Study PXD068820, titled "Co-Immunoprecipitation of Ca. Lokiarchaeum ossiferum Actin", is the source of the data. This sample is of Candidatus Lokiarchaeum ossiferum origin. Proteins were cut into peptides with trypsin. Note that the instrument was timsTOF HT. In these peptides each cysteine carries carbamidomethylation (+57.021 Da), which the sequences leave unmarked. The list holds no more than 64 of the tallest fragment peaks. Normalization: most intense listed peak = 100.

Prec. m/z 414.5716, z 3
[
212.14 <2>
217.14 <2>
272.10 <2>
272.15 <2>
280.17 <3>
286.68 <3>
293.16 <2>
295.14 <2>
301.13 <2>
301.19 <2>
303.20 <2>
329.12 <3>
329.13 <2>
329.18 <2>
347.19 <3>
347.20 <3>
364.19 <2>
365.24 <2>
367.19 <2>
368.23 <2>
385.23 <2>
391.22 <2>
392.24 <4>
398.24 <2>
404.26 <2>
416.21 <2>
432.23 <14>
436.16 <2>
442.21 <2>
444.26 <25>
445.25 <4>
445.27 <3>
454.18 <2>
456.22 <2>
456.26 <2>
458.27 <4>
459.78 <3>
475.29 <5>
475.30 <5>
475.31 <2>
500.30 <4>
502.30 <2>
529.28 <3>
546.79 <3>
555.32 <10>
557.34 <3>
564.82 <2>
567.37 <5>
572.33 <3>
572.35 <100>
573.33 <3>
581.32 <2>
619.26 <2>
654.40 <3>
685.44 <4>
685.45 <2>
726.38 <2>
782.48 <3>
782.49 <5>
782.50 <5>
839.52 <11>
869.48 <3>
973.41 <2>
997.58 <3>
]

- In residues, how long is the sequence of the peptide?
  Residue count: 12.

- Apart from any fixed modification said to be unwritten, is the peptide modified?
  No, there is none to report.

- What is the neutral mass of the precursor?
  It comes to 1240.693 Da, via (m/z − 1.00728) × 3.

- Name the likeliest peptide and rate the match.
  1. IMGTGPIPATRK | 99%

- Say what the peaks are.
  404.26	y3
475.30	y4
572.35	y5
286.68	y5^2
685.44	y6
782.49	y7
839.52	y8
997.58	y10
564.82	y11^2
458.27	y4-17
217.14	a2